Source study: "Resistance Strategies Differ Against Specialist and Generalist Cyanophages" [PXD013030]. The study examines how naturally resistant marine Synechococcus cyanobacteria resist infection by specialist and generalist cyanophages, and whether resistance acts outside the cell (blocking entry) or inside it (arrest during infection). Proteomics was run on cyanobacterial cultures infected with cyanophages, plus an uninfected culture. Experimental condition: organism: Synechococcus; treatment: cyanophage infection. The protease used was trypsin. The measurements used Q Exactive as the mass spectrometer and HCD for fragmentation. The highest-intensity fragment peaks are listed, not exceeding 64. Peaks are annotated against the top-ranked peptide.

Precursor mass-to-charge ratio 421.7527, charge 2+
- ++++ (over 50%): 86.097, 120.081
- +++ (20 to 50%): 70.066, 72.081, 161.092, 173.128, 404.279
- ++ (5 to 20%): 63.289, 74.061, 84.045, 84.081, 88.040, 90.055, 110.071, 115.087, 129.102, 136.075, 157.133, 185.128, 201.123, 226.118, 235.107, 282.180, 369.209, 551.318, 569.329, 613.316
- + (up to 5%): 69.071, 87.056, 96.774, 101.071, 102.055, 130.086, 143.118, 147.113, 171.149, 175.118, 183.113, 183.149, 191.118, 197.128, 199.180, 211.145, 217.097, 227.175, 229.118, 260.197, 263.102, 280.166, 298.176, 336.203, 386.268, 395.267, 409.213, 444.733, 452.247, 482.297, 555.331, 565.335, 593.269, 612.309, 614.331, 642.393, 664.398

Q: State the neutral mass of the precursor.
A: 841.491 Da. Working: subtract the proton mass 1.00728 from the m/z, then multiply by 2.

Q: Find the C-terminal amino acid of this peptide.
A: Residue: alanine (A).

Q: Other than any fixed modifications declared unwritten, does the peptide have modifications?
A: Modifications to report: none.

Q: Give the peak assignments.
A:
* 90.055 = y_1+ +A
* 161.092 = y_2+ +A
* 201.123 = b_2+ +TV
* 569.329 = b_6+
* 183.113 = b_2-H2O+
* 551.318 = b_6-H2O+
* 664.398 = b_7-H2O+
* 74.061 = a_1+
* 173.128 = a_2+
* 157.133 = internal-LA-CO
* 183.149 = internal-PL-CO
* 185.128 = internal-LA
* 211.145 = internal-PL
* 280.166 = internal-SPL-H2O
* 282.180 = internal-PLA
* 298.176 = internal-SPL
* 395.267 = internal-PLAL
* 70.066 = Imm-P
* 72.081 = Imm-V
* 86.097 = Imm-L/I

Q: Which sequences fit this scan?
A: TVSPLALAA (prob. 95%)

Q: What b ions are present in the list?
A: b2 and b6.

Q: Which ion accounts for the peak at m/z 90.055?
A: What appears at m/z 90.055 is y_1+, namely the last residue (A), charge 1+.

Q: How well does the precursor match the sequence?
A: A theoretical m/z of 421.7527 puts the error at -0.1 ppm.

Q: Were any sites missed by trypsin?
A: Zero.